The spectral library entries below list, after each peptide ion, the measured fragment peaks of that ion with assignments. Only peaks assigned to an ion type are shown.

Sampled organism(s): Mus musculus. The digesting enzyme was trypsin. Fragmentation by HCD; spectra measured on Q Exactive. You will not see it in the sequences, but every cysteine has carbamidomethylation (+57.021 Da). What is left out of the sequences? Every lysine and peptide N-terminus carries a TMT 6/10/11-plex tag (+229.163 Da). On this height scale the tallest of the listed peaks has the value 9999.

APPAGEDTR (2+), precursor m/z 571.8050
BEGIN PEAKS
102.056	367 [Imm-E]
158.093	645 [y1-NH3]
175.119	1344 [y1]
230.171	4658 [whole tag]
259.140	572 [y2-NH3]
273.213	2433 [a1]
276.167	9999 [y2]
301.208	3278 [b1]
398.261	379 [b2]
452.213	518 [internal-PPAGE]
470.190	617 [internal-PAGED]
567.242	2307 [internal-PPAGED]
745.349	455 [y7]
842.401	1280 [y8]
867.442	826 [b7]
END PEAKS
Match confidence: 98%

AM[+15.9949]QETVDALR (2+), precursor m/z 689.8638
BEGIN PEAKS
112.087	636 [Imm-R-NH3]
158.093	2004 [y1-NH3]
175.119	8481 [y1]
230.171	8393 [whole tag]
271.177	826 [y2-NH3]
273.213	2453 [a1]
288.203	624 [y2]
301.208	3020 [b1]
359.241	9999 [y3]
384.245	855 [b2-CH4SO]
512.304	1105 [b3-CH4SO]
641.346	1899 [b4-CH4SO]
657.865	9594 [prec-CH4SO²⁺]
674.383	1135 [y6]
742.394	1207 [b5-CH4SO]
841.463	704 [b6-CH4SO]
956.491	4152 [b7-CH4SO]
1014.522	1072 [y9-CH4SO]
1015.525	1207 [y9-CH4SO isotope]
1027.524	980 [b8-CH4SO]
END PEAKS
Match confidence: 99%